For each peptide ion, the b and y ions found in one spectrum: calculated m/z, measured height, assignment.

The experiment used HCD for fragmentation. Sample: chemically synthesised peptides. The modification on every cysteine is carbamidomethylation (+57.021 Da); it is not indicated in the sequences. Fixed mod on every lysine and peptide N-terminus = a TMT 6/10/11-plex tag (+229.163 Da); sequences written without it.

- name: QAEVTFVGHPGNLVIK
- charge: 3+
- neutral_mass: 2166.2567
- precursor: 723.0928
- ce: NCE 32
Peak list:
120.08 -- 80 = imm(F)
358.23 -- 80 = b1
376.28 -- 330 = y1
429.27 -- 40 = b2
485.32 -- 330 = y7^2
489.36 -- 480 = y2
553.85 -- 80 = y8^2
558.31 -- 90 = b3
582.36 -- 80 = y9^2
588.43 -- 350 = y3
599.82 -- 330 = b9^2
631.89 -- 30 = y10^2
648.35 -- 30 = b10^2
657.38 -- 130 = b4
676.86 -- 60 = b11^2
701.51 -- 120 = y4
705.43 -- 20 = y11^2
733.88 -- 150 = b12^2
755.95 -- 20 = y12^2
758.42 -- 220 = b5
790.43 -- 160 = b13^2
805.48 -- 20 = y13^2
815.56 -- 90 = y5
839.96 -- 110 = b14^2
870.01 -- 10 = y14^2
872.58 -- 170 = y6
896.50 -- 60 = b15^2
905.49 -- 260 = b6
969.63 -- 999 = y7
1004.56 -- 310 = b7
1061.58 -- 679 = b8
1106.69 -- 10 = y8
1163.71 -- 50 = y9
1198.64 -- 160 = b9
END

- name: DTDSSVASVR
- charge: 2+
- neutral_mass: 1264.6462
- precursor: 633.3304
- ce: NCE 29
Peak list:
175.12 -- 420 = y1
274.19 -- 20 = y2
345.20 -- 250 = b1
446.24 -- 30 = b2
561.27 -- 899 = b3
648.30 -- 30 = b4
705.39 -- 999 = y7
735.34 -- 120 = b5
820.42 -- 40 = y8
834.40 -- 180 = b6
905.44 -- 260 = b7
921.46 -- 280 = y9
992.47 -- 250 = b8
1091.54 -- 200 = b9
END

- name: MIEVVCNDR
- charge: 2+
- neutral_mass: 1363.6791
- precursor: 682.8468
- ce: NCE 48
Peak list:
175.12 -- 999 = y1
290.15 -- 100 = y2
361.21 -- 709 = b1
404.19 -- 90 = y3
446.20 -- 30 = y7^2
474.29 -- 350 = b2
564.22 -- 60 = y4
603.34 -- 999 = b3
663.29 -- 60 = y5
702.41 -- 290 = b4
762.36 -- 90 = y6
801.47 -- 40 = b5
891.40 -- 30 = y7
1004.48 -- 30 = y8
1190.57 -- 20 = b8
END

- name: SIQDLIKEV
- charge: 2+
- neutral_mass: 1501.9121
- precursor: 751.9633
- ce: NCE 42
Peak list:
317.20 -- 450 = b1
430.29 -- 220 = b2
558.34 -- 170 = b3
604.39 -- 320 = y3
628.90 -- 110 = b7^2
673.37 -- 999 = b4
693.42 -- 70 = b8^2
717.47 -- 130 = y4
786.46 -- 430 = b5
830.55 -- 190 = y5
899.54 -- 210 = b6
945.58 -- 90 = y6
1073.64 -- 70 = y7
1186.72 -- 30 = y8
END

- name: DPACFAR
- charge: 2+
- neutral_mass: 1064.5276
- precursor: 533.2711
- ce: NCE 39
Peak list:
175.12 -- 260 = y1
246.16 -- 20 = y2
345.20 -- 519 = b1
361.18 -- 10 = y6^2
393.22 -- 30 = y3
442.25 -- 40 = b2
513.29 -- 150 = b3
553.26 -- 20 = y4
624.29 -- 20 = y5
673.32 -- 220 = b4
721.35 -- 999 = y6
820.39 -- 90 = b5
891.42 -- 50 = b6
END

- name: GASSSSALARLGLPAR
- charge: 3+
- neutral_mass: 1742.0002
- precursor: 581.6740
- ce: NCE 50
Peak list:
172.11 -- 20 = y3^2
175.12 -- 999 = y1
246.16 -- 60 = y2
287.19 -- 170 = b1
343.21 -- 220 = y3
358.23 -- 190 = b2
445.26 -- 190 = b3
456.29 -- 20 = y4
513.31 -- 190 = y5
532.29 -- 200 = b4
559.31 -- 100 = b10^2
619.32 -- 230 = b5
626.40 -- 210 = y6
644.36 -- 90 = b12^2
706.36 -- 350 = b6
777.39 -- 310 = b7
890.48 -- 80 = b8
961.52 -- 50 = b9
END

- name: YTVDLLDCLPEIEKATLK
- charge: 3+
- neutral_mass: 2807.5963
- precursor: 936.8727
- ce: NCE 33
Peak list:
376.28 -- 344 = y1
393.23 -- 310 = b1
489.36 -- 138 = y2
494.28 -- 207 = b2
509.85 -- 276 = y5^2
574.38 -- 103 = y6^2
590.41 -- 241 = y3
593.35 -- 172 = b3
630.92 -- 241 = y7^2
661.44 -- 172 = y4
708.38 -- 620 = b4
743.97 -- 999 = y9^2
800.51 -- 172 = y10^2
821.46 -- 379 = b5
880.52 -- 689 = y11^2
934.54 -- 207 = b6
994.58 -- 138 = y13^2
1018.70 -- 103 = y5
1049.57 -- 276 = b7
1051.12 -- 379 = y14^2
1074.59 -- 103 = b14^2
1108.63 -- 241 = y15^2
1110.11 -- 103 = b15^2
1147.75 -- 103 = y6
1158.17 -- 103 = y16^2
1160.63 -- 103 = b16^2
1208.69 -- 138 = y17^2
1217.17 -- 69 = b17^2
1322.69 -- 207 = b9
1486.92 -- 172 = y9
END

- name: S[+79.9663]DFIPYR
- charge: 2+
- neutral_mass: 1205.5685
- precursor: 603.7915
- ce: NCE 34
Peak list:
175.12 -- 919 = y1
338.18 -- 50 = y2
397.17 -- 150 = b1
435.24 -- 999 = y3
512.20 -- 330 = b2
548.32 -- 260 = y4
659.26 -- 330 = b3
695.39 -- 709 = y5
772.35 -- 559 = b4
810.41 -- 120 = y6
END

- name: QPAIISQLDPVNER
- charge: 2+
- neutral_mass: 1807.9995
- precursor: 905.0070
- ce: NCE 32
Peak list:
175.12 -- 80 = y1
304.16 -- 10 = y2
358.23 -- 519 = b1
418.20 -- 10 = y3
455.28 -- 20 = b2
526.32 -- 80 = b3
614.33 -- 999 = y5
639.40 -- 130 = b4
726.40 -- 10 = y13^2
729.35 -- 20 = y6
752.49 -- 80 = b5
839.52 -- 30 = b6
842.44 -- 10 = y7
967.58 -- 20 = b7
970.50 -- 10 = y8
1057.53 -- 50 = y9
1080.66 -- 20 = b8
1170.61 -- 40 = y10
1195.69 -- 220 = b9
1283.70 -- 10 = y11
1354.73 -- 10 = y12
1451.79 -- 160 = y13
END

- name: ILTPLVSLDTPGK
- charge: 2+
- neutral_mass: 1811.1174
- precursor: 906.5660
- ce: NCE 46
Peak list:
343.25 -- 999 = b1
376.28 -- 210 = y1
433.30 -- 90 = y2
456.34 -- 569 = b2
530.35 -- 509 = y3
557.39 -- 300 = b3
631.40 -- 180 = y4
746.42 -- 30 = y5
767.52 -- 70 = b5
859.51 -- 10 = y6
866.59 -- 20 = b6
946.54 -- 20 = y7
END

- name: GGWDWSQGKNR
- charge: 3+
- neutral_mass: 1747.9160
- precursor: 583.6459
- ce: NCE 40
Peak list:
175.12 -- 330 = y1
287.19 -- 80 = b1
289.16 -- 40 = y2
344.21 -- 110 = b2
352.22 -- 60 = y4^2
459.77 -- 60 = y6^2
530.29 -- 120 = b3
552.81 -- 619 = y7^2
645.32 -- 999 = b4
703.44 -- 40 = y4
731.87 -- 40 = y10^2
787.91 -- 160 = b10^2
831.40 -- 70 = b5
918.53 -- 70 = y6
1104.61 -- 50 = y7
1219.64 -- 50 = y8
END

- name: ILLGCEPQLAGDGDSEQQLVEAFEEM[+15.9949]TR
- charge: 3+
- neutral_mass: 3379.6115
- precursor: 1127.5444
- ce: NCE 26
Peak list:
175.12 -- 50 = y1
276.17 -- 70 = y2
343.25 -- 100 = b1
423.20 -- 90 = y3
456.34 -- 100 = b2
552.24 -- 220 = y4
569.42 -- 210 = b3
626.44 -- 70 = b4
681.29 -- 509 = y5
786.47 -- 120 = b5
828.36 -- 490 = y6
899.39 -- 480 = y7
915.52 -- 999 = b6
1028.44 -- 859 = y8
1140.63 -- 290 = b8
1233.56 -- 80 = y22^2
1240.59 -- 290 = y10
1253.71 -- 360 = b9
1324.75 -- 609 = b10
1368.65 -- 130 = y11
1381.77 -- 70 = b11
1496.80 -- 140 = b12
END

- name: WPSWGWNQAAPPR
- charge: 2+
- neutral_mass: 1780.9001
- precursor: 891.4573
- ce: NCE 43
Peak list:
175.12 -- 506 = y1
272.17 -- 164 = y2
369.22 -- 923 = y3
416.25 -- 999 = b1
440.26 -- 316 = y4
511.30 -- 190 = y5
513.30 -- 25 = b2
600.33 -- 152 = b3
639.36 -- 114 = y6
753.40 -- 114 = y7
786.41 -- 101 = b4
843.44 -- 202 = b5
939.48 -- 63 = y8
996.50 -- 177 = y9
1029.51 -- 63 = b6
1143.56 -- 51 = b7
1182.58 -- 76 = y10
1269.61 -- 76 = y11
1271.62 -- 38 = b8
1366.67 -- 417 = y12
END

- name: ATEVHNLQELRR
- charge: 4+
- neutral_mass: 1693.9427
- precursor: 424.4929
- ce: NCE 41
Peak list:
175.12 -- 500 = y1
222.66 -- 220 = y3^2
272.17 -- 30 = y6^3
287.18 -- 10 = y4^2
301.21 -- 380 = b1
331.22 -- 10 = y2
355.87 -- 60 = y8^3
384.22 -- 40 = b5^2
402.26 -- 500 = b2
407.75 -- 120 = y6^2
441.24 -- 90 = b6^2
444.30 -- 30 = y3
464.77 -- 250 = y7^2
497.78 -- 20 = b7^2
531.30 -- 999 = b3
533.30 -- 140 = y8^2
573.35 -- 30 = y4
582.83 -- 10 = y9^2
630.37 -- 300 = b4
701.41 -- 30 = y5
767.42 -- 10 = b5
814.49 -- 20 = y6
928.53 -- 20 = y7
END